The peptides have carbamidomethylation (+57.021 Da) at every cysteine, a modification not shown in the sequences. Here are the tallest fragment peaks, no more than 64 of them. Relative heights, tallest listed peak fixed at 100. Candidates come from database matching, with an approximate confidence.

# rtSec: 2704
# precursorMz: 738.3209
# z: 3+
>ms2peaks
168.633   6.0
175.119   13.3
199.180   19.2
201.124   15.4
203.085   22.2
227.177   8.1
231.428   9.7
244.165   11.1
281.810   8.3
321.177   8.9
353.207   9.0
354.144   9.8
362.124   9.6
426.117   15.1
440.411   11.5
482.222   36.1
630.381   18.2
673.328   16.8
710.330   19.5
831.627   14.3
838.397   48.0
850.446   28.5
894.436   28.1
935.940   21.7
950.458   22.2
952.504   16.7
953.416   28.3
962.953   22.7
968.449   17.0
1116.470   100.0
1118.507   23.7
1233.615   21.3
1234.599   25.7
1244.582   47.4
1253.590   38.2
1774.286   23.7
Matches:
#1 M[Oxidation]MM[Oxidation]TSGQAVKYDGALDCFR - 45%
#2 MM[Oxidation]M[Oxidation]TSGQAVKYDGALDCFR - 20%
#3 M[Oxidation]M[Oxidation]MTSGQAVKYDGALDCFR - 20%
Peak assignments (top candidate):
| m/z | ion |
|---|---|
| 175.119 | y1+ |
| 482.222 | y3+ |
| 710.330 | y5+ |
| 838.397 | y7+ |
| 953.416 | y8+ |
| 1116.470 | y9+ |
| 1244.582 | y10+ |
| 894.436 | y16++ |
| 426.117 | b3+ |
| 362.124 | b3-CH4SO+ |

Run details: The sample was obtained from Candida albicans. The study develops mass spectrometry and bioinformatics pipelines to detect low-level amino acid misincorporation across the Candida albicans proteome. It compares a wild-type strain with an engineered strain that misincorporates leucine at high levels at CUG codons. Each lysate was split into 8 gel fractions, and the fractions were reinjected using exclusion lists. Sample details: strain: T0; genotype: wild type; material: cells; medium: YPD; time: exponential phase (OD 1.0-1.5). Peptides were generated by digestion with trypsin. Data acquired on Q Exactive.